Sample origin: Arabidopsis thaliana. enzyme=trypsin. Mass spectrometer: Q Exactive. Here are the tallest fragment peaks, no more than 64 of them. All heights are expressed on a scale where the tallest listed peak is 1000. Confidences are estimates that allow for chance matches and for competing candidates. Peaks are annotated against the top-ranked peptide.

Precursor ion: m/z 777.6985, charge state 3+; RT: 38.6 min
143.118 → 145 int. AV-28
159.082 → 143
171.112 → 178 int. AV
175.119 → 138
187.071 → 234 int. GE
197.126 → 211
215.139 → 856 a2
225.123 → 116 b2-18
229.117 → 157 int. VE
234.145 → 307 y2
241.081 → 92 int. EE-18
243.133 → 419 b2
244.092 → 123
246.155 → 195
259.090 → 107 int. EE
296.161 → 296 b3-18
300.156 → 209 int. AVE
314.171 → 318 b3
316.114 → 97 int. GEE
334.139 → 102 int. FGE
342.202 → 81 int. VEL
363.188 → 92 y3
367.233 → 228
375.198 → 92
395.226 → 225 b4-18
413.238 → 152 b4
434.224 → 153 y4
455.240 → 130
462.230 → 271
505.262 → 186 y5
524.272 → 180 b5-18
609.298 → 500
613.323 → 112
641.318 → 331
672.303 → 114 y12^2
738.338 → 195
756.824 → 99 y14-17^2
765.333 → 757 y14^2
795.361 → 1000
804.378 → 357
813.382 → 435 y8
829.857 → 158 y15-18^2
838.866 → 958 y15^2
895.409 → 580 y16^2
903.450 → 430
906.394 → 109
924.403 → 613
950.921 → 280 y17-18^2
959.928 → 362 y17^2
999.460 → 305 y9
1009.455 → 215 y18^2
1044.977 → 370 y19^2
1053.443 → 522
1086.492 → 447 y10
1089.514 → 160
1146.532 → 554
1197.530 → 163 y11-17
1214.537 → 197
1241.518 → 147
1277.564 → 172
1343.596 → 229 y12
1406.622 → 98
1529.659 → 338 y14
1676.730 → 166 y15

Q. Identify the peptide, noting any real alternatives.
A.
1) EIAVELFGEEQSWGNHAAESK (almost certain, 99%)
Probably mixed in: AFVHWYVGEGMEEGEFSEAR, 3+, precursor 777.34. Ions: 175.119 y1, 246.155 y2, 375.198 y3, 455.240 b4, 462.230 y4, 609.298 y5, 641.318 b5, 738.338 y6, 795.361 y7, 804.378 b6, 903.450 b7, 924.403 y8, 1053.443 y9, 1089.514 b9, 1146.532 b10, 1406.622 b12